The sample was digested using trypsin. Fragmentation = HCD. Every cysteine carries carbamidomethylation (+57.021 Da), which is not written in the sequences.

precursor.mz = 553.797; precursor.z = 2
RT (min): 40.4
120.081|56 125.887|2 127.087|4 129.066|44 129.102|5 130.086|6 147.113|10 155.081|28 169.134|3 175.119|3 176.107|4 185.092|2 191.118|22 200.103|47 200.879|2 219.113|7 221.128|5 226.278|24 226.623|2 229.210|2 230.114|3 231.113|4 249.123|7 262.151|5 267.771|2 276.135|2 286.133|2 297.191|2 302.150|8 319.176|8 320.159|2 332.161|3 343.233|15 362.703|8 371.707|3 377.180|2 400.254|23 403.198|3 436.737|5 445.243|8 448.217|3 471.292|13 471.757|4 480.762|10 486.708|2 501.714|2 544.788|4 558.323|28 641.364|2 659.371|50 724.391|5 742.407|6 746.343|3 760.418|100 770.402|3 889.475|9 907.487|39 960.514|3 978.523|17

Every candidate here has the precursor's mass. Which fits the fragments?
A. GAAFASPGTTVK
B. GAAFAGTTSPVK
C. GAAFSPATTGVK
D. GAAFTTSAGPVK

GAAFTTSAGPVK, option D. Match counts for b and y ions: 6 for A, 7 for B, 6 for C and 12 for D.

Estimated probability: 99%
Fragment annotation: {"y_1+": 147.11, "y_3+": 343.23, "y_4+": 400.25, "y_5+": 471.29, "y_6+": 558.32, "y_7+": 659.37, "y_8+": 760.42, "y_9+": 907.49, "y_10+": 978.52, "b_2+": 129.07, "b_3+": 200.10, "b_5+": 448.22, "y_1-H2O+": 129.10, "y_1-NH3+": 130.09, "y_7-H2O+": 641.36, "y_8-H2O+": 742.41, "y_8-H2O++": 371.71, "y_9-H2O+": 889.48, "y_9-H2O++": 445.24, "y_10-H2O+": 960.51, "y_10-H2O++": 480.76, "b_9-H2O+": 746.34, "p-H2O++": 544.79, "internal GP-CO": 127.09, "internal GP": 155.08, "internal AF-CO": 191.12, "internal AF": 219.11, "internal FT-CO": 221.13, "internal FT-H2O": 231.11, "internal FT": 249.12, "internal AFT-H2O": 302.15, "internal AFT": 320.16, "F immonium": 120.08}